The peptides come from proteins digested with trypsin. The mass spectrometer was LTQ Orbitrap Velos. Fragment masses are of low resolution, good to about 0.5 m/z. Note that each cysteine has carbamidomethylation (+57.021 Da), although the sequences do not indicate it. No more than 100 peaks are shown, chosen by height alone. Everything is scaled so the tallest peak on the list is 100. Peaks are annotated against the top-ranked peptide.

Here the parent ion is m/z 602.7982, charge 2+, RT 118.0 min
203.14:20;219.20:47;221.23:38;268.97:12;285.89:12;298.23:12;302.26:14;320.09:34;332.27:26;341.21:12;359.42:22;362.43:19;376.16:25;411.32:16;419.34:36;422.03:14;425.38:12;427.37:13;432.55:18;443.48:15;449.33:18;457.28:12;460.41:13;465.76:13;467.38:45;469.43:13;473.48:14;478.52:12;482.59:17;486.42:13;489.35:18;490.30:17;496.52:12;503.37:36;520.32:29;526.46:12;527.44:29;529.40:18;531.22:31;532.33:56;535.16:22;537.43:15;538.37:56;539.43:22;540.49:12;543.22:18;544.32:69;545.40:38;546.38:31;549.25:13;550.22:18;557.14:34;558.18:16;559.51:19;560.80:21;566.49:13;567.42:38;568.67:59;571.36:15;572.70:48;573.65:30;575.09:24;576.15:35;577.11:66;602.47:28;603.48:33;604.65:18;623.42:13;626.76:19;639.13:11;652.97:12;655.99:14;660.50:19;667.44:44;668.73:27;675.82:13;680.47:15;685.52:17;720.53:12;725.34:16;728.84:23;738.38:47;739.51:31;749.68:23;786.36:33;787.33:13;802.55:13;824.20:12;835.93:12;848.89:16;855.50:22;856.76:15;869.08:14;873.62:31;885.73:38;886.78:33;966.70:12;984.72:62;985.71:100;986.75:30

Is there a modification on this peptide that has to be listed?
No, there is none to report.

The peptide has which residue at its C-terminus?
Serine (S).

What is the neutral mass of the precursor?
(m/z − 1.00728) × 2 = 1203.582 Da.

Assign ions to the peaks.
221.23	y(2) +DS
320.09	y(3) +V
467.38	y(4) +F
538.37	y(5) +A
685.52	y(6) +F
786.36	y(7) +T
873.62	y(8) +S
219.20	b(2) +FA
332.27	b(3) +I
419.34	b(4) +S
667.44	b(6) +TF
738.38	b(7) +A
885.73	b(8) +F
984.72	b(9) +V
720.53	b(7)-H2O
966.70	b(9)-H2O
520.32	b(5) or y(5)-H2O
539.43	y(5) iso1
787.33	y(7) iso1

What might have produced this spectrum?
FAISTFAFVDS
Reliability: 0.99

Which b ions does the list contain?
b2, b3, b4, b6, b7, b8 and b9.

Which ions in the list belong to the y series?
y2, y3, y4, y5, y6, y7 and y8.

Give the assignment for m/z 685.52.
At m/z 685.52: y(6), corresponding to the last 6 residues (FAFVDS), charge 1+.

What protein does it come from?
Zona pellucida glycoprotein 1 (ZP1, A0A8V0Z7G6), residues 919 to 929.